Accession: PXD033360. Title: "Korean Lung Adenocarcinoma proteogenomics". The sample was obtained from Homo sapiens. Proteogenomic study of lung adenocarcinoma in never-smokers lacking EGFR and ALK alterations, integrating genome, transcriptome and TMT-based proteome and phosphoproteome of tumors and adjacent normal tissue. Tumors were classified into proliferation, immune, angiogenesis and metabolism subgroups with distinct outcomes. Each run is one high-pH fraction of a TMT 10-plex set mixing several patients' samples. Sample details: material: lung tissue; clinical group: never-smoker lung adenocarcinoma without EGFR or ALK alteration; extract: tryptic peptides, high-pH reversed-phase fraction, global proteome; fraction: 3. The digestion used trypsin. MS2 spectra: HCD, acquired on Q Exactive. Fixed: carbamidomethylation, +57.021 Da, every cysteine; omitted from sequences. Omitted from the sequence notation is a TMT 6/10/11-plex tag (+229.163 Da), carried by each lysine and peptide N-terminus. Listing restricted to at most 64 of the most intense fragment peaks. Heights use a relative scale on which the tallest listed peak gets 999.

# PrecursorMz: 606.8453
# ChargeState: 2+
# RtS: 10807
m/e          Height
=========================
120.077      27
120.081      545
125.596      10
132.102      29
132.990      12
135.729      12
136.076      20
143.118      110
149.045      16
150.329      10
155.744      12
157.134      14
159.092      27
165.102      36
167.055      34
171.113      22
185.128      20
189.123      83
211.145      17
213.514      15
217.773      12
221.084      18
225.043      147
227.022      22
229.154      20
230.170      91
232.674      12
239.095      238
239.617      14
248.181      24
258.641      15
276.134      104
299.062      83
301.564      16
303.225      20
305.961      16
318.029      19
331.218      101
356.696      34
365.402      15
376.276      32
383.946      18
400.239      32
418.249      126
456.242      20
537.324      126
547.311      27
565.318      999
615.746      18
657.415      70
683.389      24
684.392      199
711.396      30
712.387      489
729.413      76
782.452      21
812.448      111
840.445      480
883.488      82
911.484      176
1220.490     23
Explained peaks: 132.102 y1 +I; 189.123 y2 +G; 331.218 b1 +T; 418.249 b2 +S; 565.318 b3 +F; 712.387 b4 +F; 840.445 b5 +Q; 911.484 b6 +A; 171.113 y2-H2O; 400.239 b2-H2O; 547.311 b3-H2O; 303.225 a1; 537.324 a3; 684.392 a4; 812.448 a5; 883.488 a6; 157.134 int. AL-CO; 185.128 int. AL; 276.134 int. FQ; 120.081 F immonium; 230.170 intact tag
Likeliest peptide: TSFFQALGI
Assignment confidence: 0.99
Modifications: only the fixed ones | Molecular formula: C55[13C]4H90N11[15N]O15 | Theoretical neutral mass: 1211.6753 Da | Backbone bonds with an ion: 8 of 8 | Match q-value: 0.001 | Precursor neutral mass: 1211.676 Da | Cleavage: one end was not made by the enzyme